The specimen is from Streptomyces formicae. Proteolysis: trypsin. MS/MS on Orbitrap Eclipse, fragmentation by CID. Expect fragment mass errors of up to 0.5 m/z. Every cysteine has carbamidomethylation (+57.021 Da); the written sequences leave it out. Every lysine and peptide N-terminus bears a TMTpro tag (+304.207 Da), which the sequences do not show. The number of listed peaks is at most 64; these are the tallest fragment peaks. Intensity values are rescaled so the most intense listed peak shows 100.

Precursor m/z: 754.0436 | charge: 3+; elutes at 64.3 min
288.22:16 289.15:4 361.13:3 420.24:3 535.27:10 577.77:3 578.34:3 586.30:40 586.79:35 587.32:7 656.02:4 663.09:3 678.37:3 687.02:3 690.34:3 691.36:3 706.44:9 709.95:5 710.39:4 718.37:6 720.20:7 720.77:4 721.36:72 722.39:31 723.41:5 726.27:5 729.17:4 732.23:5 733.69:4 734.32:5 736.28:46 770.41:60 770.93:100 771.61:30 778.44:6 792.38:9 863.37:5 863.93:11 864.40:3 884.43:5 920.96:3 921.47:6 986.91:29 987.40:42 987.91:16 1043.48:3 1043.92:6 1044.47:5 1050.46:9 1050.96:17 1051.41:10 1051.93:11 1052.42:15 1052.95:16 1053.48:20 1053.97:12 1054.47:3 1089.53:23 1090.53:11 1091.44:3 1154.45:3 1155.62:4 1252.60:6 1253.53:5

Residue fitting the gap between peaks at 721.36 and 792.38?
It works out to 71.02, which fits alanine (A) (residue mass 71.04).

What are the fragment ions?
288.22 y2 +LR, 706.44 y6, 586.30 y10(2+), 770.41 y14(2+), 863.93 y16(2+) +AD, 920.96 y17(2+) +D, 420.24 b1 +D, 535.27 b2 +D, 721.36 b4 +AD, 792.38 b5 +A, 1089.53 b8 +PAE, 987.40 b16(2+), 1043.48 b17(2+) +L, 578.34 a3, 722.39 b4 isotope, 1090.53 b8 isotope

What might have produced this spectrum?
DDADAPAEPPRDFAAELR
Confidence: 99%
Other contenders: none in contention

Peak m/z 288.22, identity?
mz=288.22; ion=y2; description=the last 2 residues (LR), charge 1+

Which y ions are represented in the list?
y2, y6, y10, y14, y16 and y17.

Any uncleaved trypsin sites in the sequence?
1 skipped, after R11.